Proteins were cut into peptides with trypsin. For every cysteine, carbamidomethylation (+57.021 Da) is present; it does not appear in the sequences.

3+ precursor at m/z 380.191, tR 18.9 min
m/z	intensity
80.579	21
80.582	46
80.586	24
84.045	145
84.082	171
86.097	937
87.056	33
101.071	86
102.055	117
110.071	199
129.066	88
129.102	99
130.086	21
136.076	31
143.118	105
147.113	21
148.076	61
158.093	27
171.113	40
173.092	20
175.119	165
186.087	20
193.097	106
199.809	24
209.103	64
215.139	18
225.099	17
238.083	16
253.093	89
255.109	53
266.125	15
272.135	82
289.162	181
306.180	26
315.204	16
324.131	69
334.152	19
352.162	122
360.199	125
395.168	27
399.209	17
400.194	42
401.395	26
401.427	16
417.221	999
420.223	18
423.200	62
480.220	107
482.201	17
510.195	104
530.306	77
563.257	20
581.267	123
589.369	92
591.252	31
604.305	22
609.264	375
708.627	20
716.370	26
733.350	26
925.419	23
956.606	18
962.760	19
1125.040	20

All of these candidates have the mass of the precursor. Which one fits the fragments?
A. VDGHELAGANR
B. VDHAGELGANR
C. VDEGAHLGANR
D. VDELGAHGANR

Final answer: B, VDHAGELGANR.

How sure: near certain, 99%
Marked peaks: E-H2O immonium at 84.045, L/I immonium at 86.097, N immonium at 87.056, int. AG-CO at 101.071, E immonium at 102.055, H immonium at 110.071, int. AG at 129.066, int. LG-CO at 143.118, y1-NH3 at 158.093, int. LG at 171.113, y1 at 175.119, int. AN at 186.087, int. HA at 209.103, int. DH-CO at 225.099, int. DH at 253.093, int. HAG at 266.125, y2-NH3 at 272.135, y2 at 289.162, int. DHA at 324.131, b3-H2O at 334.152, b3 at 352.162, y3 at 360.199, int. HAGE at 395.168, y4-H2O at 399.209, y4-NH3 at 400.194, y4 at 417.221, b4 at 423.200, b5 at 480.220, y5 at 530.306, a6 at 581.267, b6-H2O at 591.252, b6 at 609.264, y7 at 716.370